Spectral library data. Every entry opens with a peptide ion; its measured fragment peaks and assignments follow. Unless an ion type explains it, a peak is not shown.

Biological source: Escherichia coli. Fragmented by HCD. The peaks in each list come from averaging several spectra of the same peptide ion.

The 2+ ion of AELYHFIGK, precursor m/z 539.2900
110.07,18.43 "Imm-H"
120.08,31.93 "Imm-F"
129.10,74.01 "y1-H2O"
130.09,18.62 "y1-NH3"
136.07,100.00 "Imm-Y"
147.11,32.86 "y1"
173.09,66.03 "a2"
201.08,92.80 "b2"
204.13,41.00 "y2"
273.13,42.86 "YH-CO internal"
301.12,34.84 "YH internal"
314.17,29.08 "b3"
439.25,32.20 "y7++"
448.19,22.64 "YHF internal"
464.28,34.06 "y4"
494.76,26.44 "y8-H2O++"
503.76,17.17 "y8++"
601.34,60.59 "y5"
764.40,68.61 "y6"
877.48,58.16 "y7"
How sure: confident